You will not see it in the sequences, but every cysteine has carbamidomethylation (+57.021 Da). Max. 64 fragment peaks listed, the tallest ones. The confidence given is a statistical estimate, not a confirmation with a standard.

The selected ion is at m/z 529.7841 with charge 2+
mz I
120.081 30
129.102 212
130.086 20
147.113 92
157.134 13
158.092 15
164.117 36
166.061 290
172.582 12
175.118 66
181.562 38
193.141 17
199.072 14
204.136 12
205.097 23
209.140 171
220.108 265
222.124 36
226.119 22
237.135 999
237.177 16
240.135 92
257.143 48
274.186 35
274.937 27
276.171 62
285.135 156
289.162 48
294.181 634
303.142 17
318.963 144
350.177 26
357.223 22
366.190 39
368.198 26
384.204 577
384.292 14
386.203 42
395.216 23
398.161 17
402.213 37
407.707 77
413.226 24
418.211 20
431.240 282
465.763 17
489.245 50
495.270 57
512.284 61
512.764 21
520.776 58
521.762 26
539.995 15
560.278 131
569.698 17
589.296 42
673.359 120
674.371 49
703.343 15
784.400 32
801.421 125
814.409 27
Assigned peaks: y5 (560.28), y7 (801.42), y6 (673.36), b2-H2O (240.14), y1 (175.12), precursor-H2O^2+ (520.78), y4 (489.25), y2 (289.16), b3 (386.20), y7-NH3 (784.40), b3-H2O (368.20), y3 (418.21), y1-NH3 (158.09)
Shortlist:
1. EKQLAAENR	high, 90%
Mods: none | Elemental formula: C43H75N15O16 | Theoretical neutral mass: 1057.5516 Da | Error: +1.9 ppm | Matched intensity: 14% | Bond coverage: 7 of 8 | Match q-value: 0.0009 | Observed mass: 1057.554 Da

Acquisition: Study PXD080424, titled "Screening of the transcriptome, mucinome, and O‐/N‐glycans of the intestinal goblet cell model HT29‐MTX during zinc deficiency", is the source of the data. The sample was prepared from Homo sapiens. Proteolysis was carried out with trypsin. Acquired on Orbitrap Eclipse with HCD.